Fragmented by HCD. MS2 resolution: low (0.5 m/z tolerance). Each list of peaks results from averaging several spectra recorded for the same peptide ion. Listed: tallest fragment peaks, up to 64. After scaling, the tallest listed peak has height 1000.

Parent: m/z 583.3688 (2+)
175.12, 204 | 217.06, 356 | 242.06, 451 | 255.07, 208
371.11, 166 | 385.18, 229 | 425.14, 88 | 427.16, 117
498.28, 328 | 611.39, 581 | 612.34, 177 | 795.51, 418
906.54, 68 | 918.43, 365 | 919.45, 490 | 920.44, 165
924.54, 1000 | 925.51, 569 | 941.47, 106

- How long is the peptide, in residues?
  The peptide has 10 residues.

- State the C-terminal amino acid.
  Arginine, i.e. R.

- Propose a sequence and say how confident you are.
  {"LQEAILLIPR": "99%"}

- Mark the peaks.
  175.12: y1 | 242.06: b2 | 255.07: y2-NH3 | 371.11: b3 | 385.18: y3 | 425.14: b4-NH3 | 498.28: y4 | 611.39: y5 | 612.34: y5 iso1 | 795.51: y7 | 906.54: y8-H2O | 924.54: y8 | 925.51: y8 iso1

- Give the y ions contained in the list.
  y1, y3, y4, y5, y7 and y8.

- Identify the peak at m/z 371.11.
  At m/z 371.11 the ion is b3, which denotes the first 3 residues (LQE), charge 1+.

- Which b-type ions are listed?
  b2 and b3.

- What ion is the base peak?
  m/z 924.54 represents y8, namely the last 8 residues (EAILLIPR), charge 1+.